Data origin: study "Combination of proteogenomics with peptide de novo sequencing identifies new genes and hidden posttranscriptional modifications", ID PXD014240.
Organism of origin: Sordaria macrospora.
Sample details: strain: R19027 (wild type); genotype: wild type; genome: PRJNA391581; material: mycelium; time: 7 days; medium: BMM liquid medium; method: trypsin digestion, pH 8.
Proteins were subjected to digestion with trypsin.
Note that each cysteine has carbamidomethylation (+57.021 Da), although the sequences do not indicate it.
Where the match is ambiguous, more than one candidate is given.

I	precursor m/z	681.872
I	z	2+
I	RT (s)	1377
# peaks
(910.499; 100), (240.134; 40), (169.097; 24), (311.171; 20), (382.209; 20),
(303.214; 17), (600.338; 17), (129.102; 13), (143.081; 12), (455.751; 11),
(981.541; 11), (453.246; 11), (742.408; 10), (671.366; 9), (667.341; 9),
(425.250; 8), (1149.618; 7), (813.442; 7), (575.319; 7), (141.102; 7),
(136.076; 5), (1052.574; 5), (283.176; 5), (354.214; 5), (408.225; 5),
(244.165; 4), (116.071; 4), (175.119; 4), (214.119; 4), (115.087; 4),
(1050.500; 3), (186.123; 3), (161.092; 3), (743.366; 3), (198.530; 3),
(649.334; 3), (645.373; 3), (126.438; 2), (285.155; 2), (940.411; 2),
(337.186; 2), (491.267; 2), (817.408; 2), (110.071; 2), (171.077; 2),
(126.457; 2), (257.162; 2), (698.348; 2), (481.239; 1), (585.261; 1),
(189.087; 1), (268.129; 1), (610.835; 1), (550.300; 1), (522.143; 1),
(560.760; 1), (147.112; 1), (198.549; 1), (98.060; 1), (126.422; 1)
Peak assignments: 147.112 y1+ +K, 244.165 y2+ +P, 600.338 y6+, 671.366 y7+ +A, 742.408 y8+ +A, 813.442 y9+ +A, 910.499 y10+ +P, 455.751 y10++, 981.541 y11+ +A, 491.267 y11++, 1052.574 y12+ +A, 1149.618 y13+ +P, 575.319 y13++, 610.835 y14++ +A, 143.081 b2+ +AA, 214.119 b3+ +A, 311.171 b4+ +P, 382.209 b5+ +A, 453.246 b6+ +A, 550.300 b7+ +P, 129.102 y1-H2O+, 115.087 a2+, 186.123 a3+, 283.176 a4+, 354.214 a5+, 425.250 a6+, 141.102 internal AP-CO, 161.092 internal TS-CO, 169.097 internal AP, 171.077 internal TS-H2O, 189.087 internal TS, 240.134 internal AAP, 337.186 internal PAAP, 408.225 internal PAAPA
Sequence: AAAPAAPAAAPTSAPK
Certainty: 0.99
Not ruled out: none in contention
PTMs: none | Elemental formula: C60H99N17O19 | Monoisotopic mass: 1361.7303 Da | Explained intensity: 83% | Bond coverage: 11 of 15 | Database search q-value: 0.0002 | Order not fixed by the main ion series: P11-A14